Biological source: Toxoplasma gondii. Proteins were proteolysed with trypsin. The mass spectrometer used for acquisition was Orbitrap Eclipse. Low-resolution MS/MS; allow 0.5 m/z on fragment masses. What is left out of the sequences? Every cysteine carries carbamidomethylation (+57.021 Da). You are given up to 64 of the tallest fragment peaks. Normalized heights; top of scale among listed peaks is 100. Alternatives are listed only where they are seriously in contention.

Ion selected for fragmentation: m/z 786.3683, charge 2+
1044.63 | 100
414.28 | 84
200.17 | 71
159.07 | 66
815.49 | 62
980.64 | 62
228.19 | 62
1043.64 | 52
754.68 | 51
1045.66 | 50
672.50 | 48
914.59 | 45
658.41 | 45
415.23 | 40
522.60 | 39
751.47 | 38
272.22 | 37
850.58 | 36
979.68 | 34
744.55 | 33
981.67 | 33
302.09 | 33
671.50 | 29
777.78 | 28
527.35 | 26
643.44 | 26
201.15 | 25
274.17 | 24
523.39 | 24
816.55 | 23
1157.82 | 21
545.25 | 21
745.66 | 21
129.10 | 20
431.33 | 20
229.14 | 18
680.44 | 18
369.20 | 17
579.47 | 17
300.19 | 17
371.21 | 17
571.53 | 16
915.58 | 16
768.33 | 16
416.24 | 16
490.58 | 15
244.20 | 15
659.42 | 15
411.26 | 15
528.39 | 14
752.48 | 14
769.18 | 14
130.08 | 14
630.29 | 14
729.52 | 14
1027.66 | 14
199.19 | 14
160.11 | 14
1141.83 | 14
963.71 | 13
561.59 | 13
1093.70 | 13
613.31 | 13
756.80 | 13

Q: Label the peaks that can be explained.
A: 272.22 = y2 | 643.44 = y5 | 744.55 = y6 | 815.49 = y7 | 914.59 = y8 | 1027.66 = y9 | 1141.83 = y10 | 571.53 = y10^2 | 302.09 = b2 | 431.33 = b3 | 545.25 = b4 | 658.41 = b5 | 527.35 = b4-H2O | 274.17 = a2 | 630.29 = a5 | 159.07 = immonium W | 659.42 = b5 iso1 | 816.55 = y7 iso1 | 915.58 = y8 iso1

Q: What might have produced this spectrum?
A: {"DWENLVATHSM(+15.99)PR": "99%"}

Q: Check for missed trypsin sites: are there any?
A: No.

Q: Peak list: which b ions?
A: b2, b3, b4 and b5.

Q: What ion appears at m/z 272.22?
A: The m/z 272.22 peak is y2, meaning the last 2 residues (PR), charge 1+.